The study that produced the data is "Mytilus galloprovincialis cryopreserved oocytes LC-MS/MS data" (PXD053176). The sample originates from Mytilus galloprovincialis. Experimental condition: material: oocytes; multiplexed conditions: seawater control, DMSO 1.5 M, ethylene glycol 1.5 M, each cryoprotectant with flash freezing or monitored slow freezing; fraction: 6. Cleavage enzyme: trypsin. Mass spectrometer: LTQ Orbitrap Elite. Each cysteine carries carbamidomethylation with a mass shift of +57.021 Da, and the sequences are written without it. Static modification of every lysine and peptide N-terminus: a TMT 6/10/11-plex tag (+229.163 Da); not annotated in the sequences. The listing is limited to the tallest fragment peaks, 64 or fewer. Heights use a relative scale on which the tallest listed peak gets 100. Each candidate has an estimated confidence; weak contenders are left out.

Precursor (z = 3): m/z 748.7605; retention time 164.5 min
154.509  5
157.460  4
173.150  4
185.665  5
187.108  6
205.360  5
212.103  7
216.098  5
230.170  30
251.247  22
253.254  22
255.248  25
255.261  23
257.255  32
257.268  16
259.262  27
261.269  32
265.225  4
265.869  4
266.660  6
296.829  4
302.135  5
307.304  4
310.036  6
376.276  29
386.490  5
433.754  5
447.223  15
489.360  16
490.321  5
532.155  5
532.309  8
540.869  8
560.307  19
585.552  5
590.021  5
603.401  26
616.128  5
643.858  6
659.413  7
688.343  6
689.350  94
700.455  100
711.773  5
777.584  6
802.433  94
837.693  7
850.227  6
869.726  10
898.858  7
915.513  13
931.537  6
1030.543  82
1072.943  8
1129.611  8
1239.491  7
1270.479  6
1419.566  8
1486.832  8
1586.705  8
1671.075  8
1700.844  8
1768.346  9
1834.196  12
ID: GCIELIDVSSQLPNLK (confidence 0.99)
Modifications: only the fixed ones | Elemental formula: C93[13C]8H172N22[15N]2O30S | Backbone bonds with an ion: 11 of 15 | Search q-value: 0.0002 | Precursor neutral mass: 2243.260 Da
What each peak is: 376.28 [y1] | 489.36 [y2] | 603.40 [y3] | 700.46 [y4] | 447.22 [b2] | 560.31 [b3] | 689.35 [b4] | 802.43 [b5] | 915.51 [b6] | 1030.54 [b7] | 1129.61 [b8] | 532.31 [a3] | 187.11 [int. VS] | 212.10 [int. PN] | 216.10 [int. SQ] | 302.14 [int. DVS] | 230.17 [whole tag]